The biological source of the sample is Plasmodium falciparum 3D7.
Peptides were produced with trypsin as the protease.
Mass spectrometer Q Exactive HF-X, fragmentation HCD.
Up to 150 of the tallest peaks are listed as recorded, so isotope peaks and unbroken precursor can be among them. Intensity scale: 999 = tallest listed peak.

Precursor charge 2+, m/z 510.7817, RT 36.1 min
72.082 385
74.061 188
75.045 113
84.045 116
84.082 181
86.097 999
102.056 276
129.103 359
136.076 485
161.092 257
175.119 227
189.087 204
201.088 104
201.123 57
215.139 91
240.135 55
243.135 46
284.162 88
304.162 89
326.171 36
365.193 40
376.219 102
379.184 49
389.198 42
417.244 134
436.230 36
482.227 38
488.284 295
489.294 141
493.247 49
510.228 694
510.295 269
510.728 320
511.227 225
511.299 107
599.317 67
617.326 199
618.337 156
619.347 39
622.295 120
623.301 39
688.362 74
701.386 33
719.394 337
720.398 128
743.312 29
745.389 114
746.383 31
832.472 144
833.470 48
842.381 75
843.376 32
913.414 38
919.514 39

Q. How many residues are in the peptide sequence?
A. The peptide has 9 residues.

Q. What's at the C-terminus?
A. Lysine (K).

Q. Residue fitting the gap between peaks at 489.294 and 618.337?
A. Between the peaks lies a gap of 129.043, matching glutamate (E), for which the residue mass is 129.043.

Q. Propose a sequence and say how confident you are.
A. TSITELTQK 0.99

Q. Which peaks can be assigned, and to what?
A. y3+ at 376.219; y4+ at 489.294; y5+ at 618.337; y6+ at 719.394; y7+ at 832.472; y8+ at 919.514; b2+ at 189.087; b7+ at 746.383; y1-H2O+ at 129.103; y6-H2O+ at 701.386; b3-H2O+ at 284.162; a1+ at 74.061; a2+ at 161.092; int(SI) at 201.123; int(IT) at 215.139; int(EL) at 243.135; immonium E-H2O at 84.045; immonium K-NH3 at 84.082; immonium L/I at 86.097; immonium E at 102.056; y6+ M+1 at 720.398; y7+ M+1 at 833.470
Likely interfering peptide: VGGHAAEYGAEALER/3 at m/z 510.58, with y1+ at 175.119; y2+ at 304.162; y3+ at 417.244; y4+ at 488.284; b6+ at 493.247; y5+ at 617.326; b7+ at 622.295; y6+ at 688.362; b9+ at 842.381; b10+ at 913.414